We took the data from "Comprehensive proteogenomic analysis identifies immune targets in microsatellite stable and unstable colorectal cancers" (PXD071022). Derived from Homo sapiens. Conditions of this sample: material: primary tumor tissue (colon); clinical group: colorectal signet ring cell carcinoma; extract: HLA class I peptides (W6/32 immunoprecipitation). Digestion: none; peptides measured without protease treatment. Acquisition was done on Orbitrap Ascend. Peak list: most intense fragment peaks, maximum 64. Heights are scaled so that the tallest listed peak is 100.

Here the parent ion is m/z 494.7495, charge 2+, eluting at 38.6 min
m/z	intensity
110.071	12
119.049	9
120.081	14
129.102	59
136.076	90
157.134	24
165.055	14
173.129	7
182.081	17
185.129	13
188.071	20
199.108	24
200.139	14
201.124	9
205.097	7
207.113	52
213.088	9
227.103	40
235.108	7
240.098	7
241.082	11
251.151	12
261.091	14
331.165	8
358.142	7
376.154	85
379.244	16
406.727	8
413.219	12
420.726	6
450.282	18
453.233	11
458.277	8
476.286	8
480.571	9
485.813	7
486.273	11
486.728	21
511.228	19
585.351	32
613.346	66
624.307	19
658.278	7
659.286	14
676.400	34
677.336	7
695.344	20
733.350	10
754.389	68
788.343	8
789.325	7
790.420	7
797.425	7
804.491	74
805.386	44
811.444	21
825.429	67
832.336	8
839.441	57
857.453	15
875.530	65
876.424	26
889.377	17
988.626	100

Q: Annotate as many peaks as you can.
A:
m/z 376.15: y3 +PEM
m/z 754.39: y6 +KLH
m/z 825.43: y7 +A
m/z 413.22: y7^2+
m/z 235.11: b2 +YA
m/z 476.29: b4 +KL
m/z 613.35: b5 +H
m/z 839.44: b7 +PE
m/z 261.09: y2-18
m/z 358.14: y3-18
m/z 458.28: b4-18
m/z 207.11: a2
m/z 585.35: a5
m/z 811.44: a7
m/z 379.24: internal KLH
m/z 450.28: internal AKLH
m/z 110.07: immonium H
m/z 136.08: immonium Y

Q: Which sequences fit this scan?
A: YAKLHPEM
Chance of being right: 0.99

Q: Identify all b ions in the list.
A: b2, b4, b5 and b7.